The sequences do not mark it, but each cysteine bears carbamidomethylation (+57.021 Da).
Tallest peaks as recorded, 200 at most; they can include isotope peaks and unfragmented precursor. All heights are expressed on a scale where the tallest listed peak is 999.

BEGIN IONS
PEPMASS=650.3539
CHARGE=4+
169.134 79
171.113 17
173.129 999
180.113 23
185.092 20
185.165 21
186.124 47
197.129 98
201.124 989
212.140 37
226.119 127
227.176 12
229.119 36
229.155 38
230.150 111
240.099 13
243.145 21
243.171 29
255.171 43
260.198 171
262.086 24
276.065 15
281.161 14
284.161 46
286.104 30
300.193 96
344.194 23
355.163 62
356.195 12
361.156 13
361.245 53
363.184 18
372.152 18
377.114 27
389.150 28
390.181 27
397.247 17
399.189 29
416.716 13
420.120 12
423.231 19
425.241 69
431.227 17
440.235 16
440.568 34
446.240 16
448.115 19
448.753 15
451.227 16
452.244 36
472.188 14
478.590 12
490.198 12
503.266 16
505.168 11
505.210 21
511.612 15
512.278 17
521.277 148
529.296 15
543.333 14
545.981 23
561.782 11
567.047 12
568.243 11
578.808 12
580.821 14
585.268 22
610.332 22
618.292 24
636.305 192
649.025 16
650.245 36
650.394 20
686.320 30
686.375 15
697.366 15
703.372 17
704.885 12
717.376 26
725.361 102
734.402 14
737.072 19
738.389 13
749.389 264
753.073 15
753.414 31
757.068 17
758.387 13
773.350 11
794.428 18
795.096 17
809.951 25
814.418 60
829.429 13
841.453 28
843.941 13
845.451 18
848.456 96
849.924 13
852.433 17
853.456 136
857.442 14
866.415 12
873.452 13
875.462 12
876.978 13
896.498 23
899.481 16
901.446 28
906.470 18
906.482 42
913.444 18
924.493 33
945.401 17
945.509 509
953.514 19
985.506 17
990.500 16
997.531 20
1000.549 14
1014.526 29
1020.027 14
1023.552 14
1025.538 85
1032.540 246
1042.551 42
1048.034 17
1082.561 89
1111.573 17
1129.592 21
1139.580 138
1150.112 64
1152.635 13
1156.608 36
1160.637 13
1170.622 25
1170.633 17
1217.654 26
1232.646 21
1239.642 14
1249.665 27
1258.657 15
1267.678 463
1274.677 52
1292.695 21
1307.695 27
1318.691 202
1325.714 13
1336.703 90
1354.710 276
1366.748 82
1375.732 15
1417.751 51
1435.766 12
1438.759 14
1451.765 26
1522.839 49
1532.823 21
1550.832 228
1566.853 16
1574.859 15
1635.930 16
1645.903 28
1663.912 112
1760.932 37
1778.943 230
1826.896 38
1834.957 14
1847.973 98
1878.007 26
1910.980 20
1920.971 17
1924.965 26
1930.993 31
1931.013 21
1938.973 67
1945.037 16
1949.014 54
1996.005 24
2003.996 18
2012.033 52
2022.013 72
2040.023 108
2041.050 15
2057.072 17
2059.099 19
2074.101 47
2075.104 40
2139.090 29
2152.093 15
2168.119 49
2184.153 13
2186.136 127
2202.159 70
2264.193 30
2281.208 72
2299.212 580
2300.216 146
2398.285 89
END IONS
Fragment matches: y2 +KL (260.198), y3 +T (361.245), y4 +C (521.277), y5 +D (636.305), y6 +I (749.389), y7 +V (848.456), y8 +P (945.509), y9 +S (1032.540), y10 +K (1160.637), y10++ (580.821), y11 +G (1217.654), y12 +G (1274.677), y13 +T (1375.732), y15 +KA (1574.859), y16++ +D (845.451), y19 +EVR (2074.101), y20 +Q (2202.159), y21 +P (2299.212), y21++ (1150.112), y22 +V (2398.285), b2 +SL (201.124), b3 +V (300.193), b4 +P (397.247), b7 +QEV (753.414), b10 +RDK (1152.635), b14 (1438.759), b15 +K (1566.853), y2-NH3 (243.171), y4-H2O (503.266), y5-H2O (618.292), y9-H2O (1014.526), y19-NH3 (2057.072), y20-H2O (2184.153), y21-H2O (2281.208), b12-NH3 (1307.695), a2 (173.129), internal-VP-CO (169.134), internal-SP (185.092), internal-GK (186.124), internal-VP (197.129), internal-TK-H2O (212.140), internal-PQ (226.119), internal-EV (229.119), internal-TK (230.150), internal-GGK (243.145), internal-CT (262.086), internal-DC (276.065), internal-SPV (284.161), internal-TGGK (344.194), internal-PQE (355.163), internal-DCT (377.114), internal-IDC (389.150), internal-CTK (390.181), internal-PVID (425.241), internal-IDCT (490.198), internal-DCTK (505.210), internal-PVIDC (585.268), internal-PQEVR (610.332), internal-PVIDCT (686.320), internal-PQEVRD (725.361), y19 13C (2075.104), y21 13C (2300.216)
Proposed peptide: SLVPQEVRDKATGGKSPVIDCTKL
Match confidence: almost certain, 99%
Formula: C111H192N32O37S
Calculated mass: 2597.3847 Da
Precursor error: +0.7 ppm
Explained intensity: 55%
Bond coverage: 20 of 23
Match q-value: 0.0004
Source protein: Large ribosomal subunit protein uL15 (rpl-27a, Q9BKU5)
Location: 80-103
Organism: Caenorhabditis elegans
Residues the ladder does not order: S1-L2, E6-V7, K23-L24

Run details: The sample was sourced from Caenorhabditis elegans. Recorded for this sample: strain: syp-4::ha(ie29); gfp::cosa-1(meIs8); genotype: HA-tagged SYP-4, GFP-tagged COSA-1; material: meiotic nuclei from germline; time: young adult (48 hours after L1); medium: peptone-enriched nematode growth medium with E. coli OP50; treatment: bait: anti-HA antibody (SYP-4::HA); extract: anti-HA immunoprecipitation, in-gel digestion. Digestion protease: chymotrypsin.